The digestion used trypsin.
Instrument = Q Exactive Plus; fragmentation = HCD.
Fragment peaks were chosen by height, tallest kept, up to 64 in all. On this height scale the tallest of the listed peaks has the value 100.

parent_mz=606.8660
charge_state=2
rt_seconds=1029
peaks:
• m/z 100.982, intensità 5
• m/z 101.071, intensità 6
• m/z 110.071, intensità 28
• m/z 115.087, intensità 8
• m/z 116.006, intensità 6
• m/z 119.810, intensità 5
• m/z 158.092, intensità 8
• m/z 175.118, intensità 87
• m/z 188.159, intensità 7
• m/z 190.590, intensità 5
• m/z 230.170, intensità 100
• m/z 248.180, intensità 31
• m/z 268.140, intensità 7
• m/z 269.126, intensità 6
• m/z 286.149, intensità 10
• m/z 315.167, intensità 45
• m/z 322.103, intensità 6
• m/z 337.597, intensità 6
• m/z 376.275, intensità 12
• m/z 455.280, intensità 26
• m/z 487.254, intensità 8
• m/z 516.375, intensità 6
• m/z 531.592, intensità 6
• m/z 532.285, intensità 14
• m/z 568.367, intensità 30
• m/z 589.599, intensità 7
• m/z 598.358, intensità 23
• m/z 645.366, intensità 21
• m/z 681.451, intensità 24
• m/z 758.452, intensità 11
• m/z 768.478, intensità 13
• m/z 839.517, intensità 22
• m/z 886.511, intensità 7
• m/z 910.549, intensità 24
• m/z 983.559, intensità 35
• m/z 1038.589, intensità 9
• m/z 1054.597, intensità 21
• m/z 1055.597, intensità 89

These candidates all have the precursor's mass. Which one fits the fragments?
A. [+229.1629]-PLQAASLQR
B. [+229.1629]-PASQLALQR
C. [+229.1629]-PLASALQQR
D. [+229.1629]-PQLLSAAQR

D

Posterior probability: 0.99
Matched peaks: [(101.071, "imm(Q)"), (158.092, "y1-NH3+"), (175.118, "y1+"), (230.170, "intact tag"), (286.149, "y2-NH3+"), (455.280, "b2+"), (532.285, "y5+"), (568.367, "b3+"), (598.358, "precursor-NH3++"), (645.366, "y6+"), (681.451, "b4+"), (758.452, "y7+"), (768.478, "b5+"), (839.517, "b6+"), (886.511, "y8+"), (910.549, "b7+")]